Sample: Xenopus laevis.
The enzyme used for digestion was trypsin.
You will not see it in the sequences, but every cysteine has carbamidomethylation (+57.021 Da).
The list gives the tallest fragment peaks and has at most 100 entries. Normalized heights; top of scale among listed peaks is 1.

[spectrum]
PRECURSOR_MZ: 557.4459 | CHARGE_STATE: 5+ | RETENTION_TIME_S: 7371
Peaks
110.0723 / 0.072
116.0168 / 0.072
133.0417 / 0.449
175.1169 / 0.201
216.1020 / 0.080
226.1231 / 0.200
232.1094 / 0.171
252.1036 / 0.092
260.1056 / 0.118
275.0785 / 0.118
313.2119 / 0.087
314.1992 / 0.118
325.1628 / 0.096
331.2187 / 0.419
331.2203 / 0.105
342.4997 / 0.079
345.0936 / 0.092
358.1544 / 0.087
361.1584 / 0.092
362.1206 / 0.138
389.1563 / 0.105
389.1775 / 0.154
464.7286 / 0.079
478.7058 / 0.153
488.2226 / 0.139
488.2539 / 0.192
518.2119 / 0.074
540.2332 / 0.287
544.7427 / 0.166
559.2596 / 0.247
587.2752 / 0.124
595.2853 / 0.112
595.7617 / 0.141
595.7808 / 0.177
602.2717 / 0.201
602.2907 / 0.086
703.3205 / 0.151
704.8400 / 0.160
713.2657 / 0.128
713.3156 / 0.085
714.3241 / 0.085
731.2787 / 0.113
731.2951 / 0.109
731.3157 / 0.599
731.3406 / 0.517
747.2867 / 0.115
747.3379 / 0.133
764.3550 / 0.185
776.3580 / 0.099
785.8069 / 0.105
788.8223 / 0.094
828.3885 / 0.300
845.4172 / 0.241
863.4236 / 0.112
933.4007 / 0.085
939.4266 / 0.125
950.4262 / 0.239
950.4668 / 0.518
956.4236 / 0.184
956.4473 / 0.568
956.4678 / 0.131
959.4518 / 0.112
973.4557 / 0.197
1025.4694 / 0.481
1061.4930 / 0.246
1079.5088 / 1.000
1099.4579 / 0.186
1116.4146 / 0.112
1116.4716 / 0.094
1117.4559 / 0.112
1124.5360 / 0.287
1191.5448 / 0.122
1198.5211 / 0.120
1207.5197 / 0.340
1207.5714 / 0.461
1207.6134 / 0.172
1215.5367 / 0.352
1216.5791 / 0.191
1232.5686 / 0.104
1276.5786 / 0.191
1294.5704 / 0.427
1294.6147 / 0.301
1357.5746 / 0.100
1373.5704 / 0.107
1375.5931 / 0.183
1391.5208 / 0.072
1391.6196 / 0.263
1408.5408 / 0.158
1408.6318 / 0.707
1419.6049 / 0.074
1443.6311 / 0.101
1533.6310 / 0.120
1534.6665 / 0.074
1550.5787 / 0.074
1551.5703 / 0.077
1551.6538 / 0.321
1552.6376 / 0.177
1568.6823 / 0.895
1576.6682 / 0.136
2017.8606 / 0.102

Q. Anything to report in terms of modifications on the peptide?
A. Negative.

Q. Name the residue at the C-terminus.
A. R, that is, arginine.

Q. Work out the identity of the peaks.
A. 110.0723 -> imm. H, 133.0417 -> imm. C(cam), 175.1169 -> y1, 216.1020 -> internal-SQ, 226.1231 -> internal-PQ, 232.1094 -> internal-CV-28, 252.1036 -> b3, 260.1056 -> internal-CV, 275.0785 -> internal-CN, 313.2119 -> y2-18, 314.1992 -> y2-17, 331.2203 -> y2, 362.1206 -> internal-CNS, 389.1775 -> b4, 478.7058 -> b9(2+), 488.2226 -> b5, 540.2332 -> y9(2+), 587.2752 -> y5-17, 595.2853 -> y10-18(2+), 595.7617 -> y10-17(2+), 602.2717 -> b6, 704.8400 -> y12(2+), 713.3156 -> b7-18, 714.3241 -> b7-17, 731.3157 -> b7, 747.3379 -> y6-17, 764.3550 -> y6, 788.8223 -> b14(2+), 828.3885 -> b8, 845.4172 -> y7-18, 863.4236 -> y7, 933.4007 -> y8-17, 939.4266 -> b9-17, 950.4668 -> y8, 956.4236 -> b9, 1061.4930 -> y9-18, 1079.5088 -> y9, 1099.4579 -> b10-17, 1116.4716 -> b10, 1198.5211 -> b11-17, 1207.5714 -> y10, 1215.5367 -> b11, 1276.5786 -> y11-18, 1294.5704 -> y11, 1357.5746 -> b12-18, 1375.5931 -> b12, 1391.6196 -> y12-17, 1408.6318 -> y12, 1551.6538 -> y13-17, 1552.6376 -> y13-17 M+1, 1568.6823 -> y13, 1576.6682 -> b14

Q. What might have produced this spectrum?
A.
1. GGHHVNEPQCVCNSQESVCGTDRR (99%)

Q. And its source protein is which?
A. Kazal-type serine protease inhibitor domain-containing protein 1 isoform X1 (LOC398291, B7ZQT4), residues 96 to 119 (not unique: other genes encoding it, 2).